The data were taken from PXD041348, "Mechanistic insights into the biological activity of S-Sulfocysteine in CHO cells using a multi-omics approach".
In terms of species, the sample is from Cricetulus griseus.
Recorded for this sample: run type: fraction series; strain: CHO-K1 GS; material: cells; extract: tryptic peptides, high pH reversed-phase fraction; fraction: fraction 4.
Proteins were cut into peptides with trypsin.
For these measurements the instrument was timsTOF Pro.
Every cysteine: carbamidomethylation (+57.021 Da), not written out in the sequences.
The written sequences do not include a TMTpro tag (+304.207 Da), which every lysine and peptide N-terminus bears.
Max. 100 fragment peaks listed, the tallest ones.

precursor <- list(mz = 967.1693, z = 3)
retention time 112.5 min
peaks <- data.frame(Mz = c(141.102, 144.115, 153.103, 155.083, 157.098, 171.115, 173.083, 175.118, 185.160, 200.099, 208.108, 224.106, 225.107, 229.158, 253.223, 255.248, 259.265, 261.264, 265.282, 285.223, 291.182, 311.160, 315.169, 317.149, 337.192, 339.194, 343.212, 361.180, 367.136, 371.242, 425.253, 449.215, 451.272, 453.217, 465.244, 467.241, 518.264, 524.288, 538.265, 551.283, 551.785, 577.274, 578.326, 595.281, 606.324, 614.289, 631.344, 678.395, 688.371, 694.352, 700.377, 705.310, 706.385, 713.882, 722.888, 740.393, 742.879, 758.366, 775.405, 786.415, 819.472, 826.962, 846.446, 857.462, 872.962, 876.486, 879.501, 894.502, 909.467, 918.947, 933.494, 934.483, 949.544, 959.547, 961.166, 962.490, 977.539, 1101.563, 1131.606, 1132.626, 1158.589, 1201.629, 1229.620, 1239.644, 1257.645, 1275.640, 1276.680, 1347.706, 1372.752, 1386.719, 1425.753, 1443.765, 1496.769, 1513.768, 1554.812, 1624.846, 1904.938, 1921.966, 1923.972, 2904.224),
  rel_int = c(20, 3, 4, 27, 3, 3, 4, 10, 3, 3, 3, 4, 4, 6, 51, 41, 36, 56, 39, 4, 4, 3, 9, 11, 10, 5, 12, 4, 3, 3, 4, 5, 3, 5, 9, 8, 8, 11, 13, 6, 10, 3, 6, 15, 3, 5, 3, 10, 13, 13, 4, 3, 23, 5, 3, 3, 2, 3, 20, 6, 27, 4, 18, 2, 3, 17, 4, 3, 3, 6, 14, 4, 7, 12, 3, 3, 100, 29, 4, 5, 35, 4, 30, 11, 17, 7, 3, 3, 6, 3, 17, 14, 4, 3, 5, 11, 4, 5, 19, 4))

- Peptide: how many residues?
  30 residues.

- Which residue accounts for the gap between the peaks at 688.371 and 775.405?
  With a residue mass of 87.032, serine (S) matches the gap of 87.034.

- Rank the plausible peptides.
    CLQLGTPGSGPAAGVAGPASASGLSAGAGR	near certain, 99%

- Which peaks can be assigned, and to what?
  175.118 -> y1+, 518.264 -> y6+, 631.344 -> y7+, 688.371 -> y8+, 775.405 -> y9+, 846.446 -> y10+, 467.241 -> y11++, 1101.563 -> y13+, 551.283 -> y13++, 1158.589 -> y14+, 1229.620 -> y15+, 1624.846 -> y20+, 465.244 -> b1+, 578.326 -> b2+, 706.385 -> b3+, 819.472 -> b4+, 876.486 -> b5+, 977.539 -> b6+, 1131.606 -> b8+, 1443.765 -> b12+, 758.366 -> y9-NH3+, 1904.938 -> y24-H2O+, 1201.629 -> b9-NH3+, 1257.645 -> b10-H2O+, 1425.753 -> b12-H2O+, 1496.769 -> b13-H2O+, 1554.812 -> b14-NH3+, 678.395 -> a3+, 949.544 -> a6+, 961.166 -> prec-H2O+++, 155.083 -> internal PG, 157.098 -> internal GV

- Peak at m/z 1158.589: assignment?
  The peak at m/z 1158.589 is y14+: the last 14 residues (GPASASGLSAGAGR), charge 1+.

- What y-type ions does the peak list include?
  y1, y6, y7, y8, y9, y10, y11, y13, y14, y15 and y20.